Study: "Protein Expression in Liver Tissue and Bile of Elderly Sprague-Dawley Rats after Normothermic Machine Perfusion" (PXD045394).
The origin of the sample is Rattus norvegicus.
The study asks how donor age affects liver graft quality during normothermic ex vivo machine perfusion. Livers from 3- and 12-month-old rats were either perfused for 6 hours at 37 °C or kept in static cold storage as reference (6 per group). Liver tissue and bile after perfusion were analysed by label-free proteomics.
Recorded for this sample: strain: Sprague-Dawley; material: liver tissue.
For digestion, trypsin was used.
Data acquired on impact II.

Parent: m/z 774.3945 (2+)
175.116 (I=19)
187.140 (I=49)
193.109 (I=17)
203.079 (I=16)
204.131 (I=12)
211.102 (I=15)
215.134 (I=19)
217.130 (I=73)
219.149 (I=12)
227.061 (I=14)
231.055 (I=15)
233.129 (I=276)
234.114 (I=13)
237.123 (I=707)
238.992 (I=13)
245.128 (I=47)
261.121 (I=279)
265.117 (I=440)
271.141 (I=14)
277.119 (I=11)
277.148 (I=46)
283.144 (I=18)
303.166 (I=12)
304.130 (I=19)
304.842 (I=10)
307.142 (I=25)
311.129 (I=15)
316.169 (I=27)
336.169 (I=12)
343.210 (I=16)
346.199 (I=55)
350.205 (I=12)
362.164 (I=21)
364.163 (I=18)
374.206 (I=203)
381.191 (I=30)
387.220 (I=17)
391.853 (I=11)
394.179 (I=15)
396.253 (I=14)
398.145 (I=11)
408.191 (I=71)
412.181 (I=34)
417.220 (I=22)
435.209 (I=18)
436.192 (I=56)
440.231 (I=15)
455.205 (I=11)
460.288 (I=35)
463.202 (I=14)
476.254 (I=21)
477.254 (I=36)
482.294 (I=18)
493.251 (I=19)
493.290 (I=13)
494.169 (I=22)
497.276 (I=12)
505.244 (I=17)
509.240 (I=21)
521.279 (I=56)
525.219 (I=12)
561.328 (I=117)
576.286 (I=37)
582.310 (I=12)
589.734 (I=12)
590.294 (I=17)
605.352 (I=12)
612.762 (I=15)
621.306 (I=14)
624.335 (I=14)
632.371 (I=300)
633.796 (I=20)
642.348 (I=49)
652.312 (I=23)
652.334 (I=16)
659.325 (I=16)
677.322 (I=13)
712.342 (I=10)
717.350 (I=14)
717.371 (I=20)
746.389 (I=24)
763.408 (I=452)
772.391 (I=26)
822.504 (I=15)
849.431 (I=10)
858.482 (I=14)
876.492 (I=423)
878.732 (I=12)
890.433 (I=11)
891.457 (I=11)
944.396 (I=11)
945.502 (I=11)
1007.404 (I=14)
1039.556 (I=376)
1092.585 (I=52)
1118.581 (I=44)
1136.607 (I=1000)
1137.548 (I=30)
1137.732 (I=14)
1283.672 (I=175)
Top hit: TYFPYLMATLTAR
Assignment confidence: 99%
Competing matches: n/a
Bond coverage: 9 of 12; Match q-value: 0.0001; Protein match: Thiol S-methyltransferase TMT1B (Tmt1b, Q562C4); Organism: Rattus norvegicus; Stretches of unproven order: T1-Y2, L10-A12
Peaks accounted for: 175.12 = y1, 217.13 = int. FP-CO, 233.13 = int. PY-CO, 237.12 = a2, 245.13 = int. FP, 261.12 = int. PY, 265.12 = b2, 304.13 = int. MAT, 316.17 = int. LMA, 374.21 = int. PYL, 387.22 = int. ATLT, 394.18 = b3-H2O, 408.19 = int. YFP, 412.18 = b3, 460.29 = y4, 505.24 = int. PYLM, 509.24 = b4, 561.33 = y5, 632.37 = y6, 642.35 = y11++, 746.39 = y7-NH3, 763.41 = y7, 858.48 = y8-H2O, 876.49 = y8, 1039.56 = y9, 1118.58 = y10-H2O, 1136.61 = y10, 1283.67 = y11